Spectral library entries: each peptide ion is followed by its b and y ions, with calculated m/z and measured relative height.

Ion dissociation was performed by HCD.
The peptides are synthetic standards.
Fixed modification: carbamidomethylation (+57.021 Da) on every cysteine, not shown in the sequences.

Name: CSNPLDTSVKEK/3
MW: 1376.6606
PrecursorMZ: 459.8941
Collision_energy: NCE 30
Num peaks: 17
147.113 36 y1+
248.070 31 b2+
276.155 17 y2+
295.679 5 y5++
346.203 20 y6++
362.113 66 b3+
404.250 19 y3+
459.166 38 b4+
460.258 90 y8++
503.319 19 y4+
508.785 65 y9++
565.806 10 y10++
590.351 33 y5+
691.398 33 y6+
806.425 100 y7+
919.509 7 y8+
1016.562 5 y9+

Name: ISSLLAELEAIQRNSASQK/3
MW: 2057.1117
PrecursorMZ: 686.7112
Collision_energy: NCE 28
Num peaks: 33
147.113 2 y1+
201.123 21 b2+
275.171 1 y2+
288.155 8 b3+
362.203 3 y3+
395.712 1 y7++
401.239 14 b4+
433.241 1 y4+
459.741 1 y8++
514.324 3 b5+
516.283 1 y9++
520.273 1 y5+
551.802 4 y10++
585.361 1 b6+
616.323 8 y11++
634.315 1 y6+
672.865 14 y12++
714.403 1 b7+
737.386 30 y13++
772.905 100 y14++
790.417 1 y7+
829.447 69 y15++
885.989 16 y16++
918.475 2 y8+
929.505 66 y17++
956.510 1 b18++
956.530 1 b9+
973.021 55 y18++
1031.559 1 y9+
1102.596 2 y10+
1231.639 2 y11+
1344.723 1 y12+
1473.766 1 y13+

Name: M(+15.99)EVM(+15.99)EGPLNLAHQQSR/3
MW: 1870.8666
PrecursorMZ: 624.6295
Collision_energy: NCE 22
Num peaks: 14
277.085 30 b2+
363.686 4 y6++
376.154 30 b3+
477.249 4 y8++
523.189 5 b4+
582.318 14 y10++
610.828 52 y11++
652.232 8 b5+
655.327 5 y5+
675.350 37 y12++
726.364 3 y6+
748.867 100 y13++
798.402 72 y14++
862.923 11 y15++

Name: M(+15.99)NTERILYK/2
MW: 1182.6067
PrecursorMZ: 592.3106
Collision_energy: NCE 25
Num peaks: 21
147.113 75 y1+
262.086 19 b2+
310.176 100 y2+
324.642 2 b5++
363.133 7 b3+
381.184 17 b6++
423.260 14 y3+
437.726 25 b7++
461.771 2 y7++
492.176 5 b4+
518.793 3 y8++
519.258 21 b8++
536.344 5 y4+
648.277 6 b5+
692.445 12 y5+
761.361 16 b6+
821.488 8 y6+
874.445 75 b7+
922.536 13 y7+
1036.579 4 y8+
1037.508 59 b8+

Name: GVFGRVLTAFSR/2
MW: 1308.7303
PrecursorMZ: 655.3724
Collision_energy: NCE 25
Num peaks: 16
157.097 12 b2+
175.119 100 y1+
262.151 13 y2+
304.166 11 b3+
361.187 69 b4+
480.257 18 y4+
517.288 39 b5+
577.327 17 y10++
581.304 62 y5+
694.388 50 y6+
729.441 39 b7+
793.457 88 y7+
830.488 18 b8+
901.525 39 b9+
1048.594 48 b10+
1153.648 20 y10+

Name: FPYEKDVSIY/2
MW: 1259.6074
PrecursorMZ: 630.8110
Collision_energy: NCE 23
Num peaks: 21
182.081 62 y1+
245.128 22 b2+
295.165 24 y2+
382.197 5 y3+
408.192 5 b3+
440.216 2 b7++
481.266 1 y4+
483.732 12 b8++
508.750 9 y8++
537.234 8 b4+
540.274 84 b9++
557.277 100 y9++
665.329 3 b5+
724.388 7 y6+
780.356 5 b6+
853.430 10 y7+
879.425 19 b7+
966.457 47 b8+
1016.494 39 y8+
1079.541 48 b9+
1113.546 10 y9+

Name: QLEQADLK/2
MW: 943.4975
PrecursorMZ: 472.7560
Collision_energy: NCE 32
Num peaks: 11
147.113 43 y1+
242.150 6 b2+
260.197 100 y2+
287.663 1 y5++
371.193 8 b3+
375.224 19 y3+
446.261 35 y4+
574.320 23 y5+
703.362 52 y6+
798.399 1 b7+
816.446 10 y7+

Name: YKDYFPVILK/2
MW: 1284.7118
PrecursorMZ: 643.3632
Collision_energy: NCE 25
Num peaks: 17
147.113 7 y1+
260.197 9 y2+
292.166 36 b2+
373.281 4 y3+
407.193 12 b3+
513.768 1 b8++
561.832 31 y9++
569.402 17 y5+
570.256 6 b4+
716.471 16 y6+
717.324 6 b5+
879.534 20 y7+
913.445 4 b7+
994.561 100 y8+
1026.530 10 b8+
1122.656 1 y9+
1139.614 7 b9+

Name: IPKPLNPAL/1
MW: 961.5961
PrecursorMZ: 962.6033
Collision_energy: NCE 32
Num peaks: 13
203.139 5 y2+
211.144 22 b2+
300.192 26 y3+
339.239 25 b3+
414.235 24 y4+
436.292 9 b4+
549.376 25 b5+
624.372 65 y6+
663.419 100 b6+
752.466 23 y7+
760.472 11 b7+
831.509 16 b8+
849.519 40 y8+

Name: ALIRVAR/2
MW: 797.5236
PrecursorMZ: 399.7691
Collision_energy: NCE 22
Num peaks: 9
175.119 70 y1+
185.128 52 b2+
246.156 6 y2+
251.166 4 y4++
298.213 5 b3+
307.708 11 y5++
345.224 30 y3+
454.314 8 b4+
624.419 100 b6+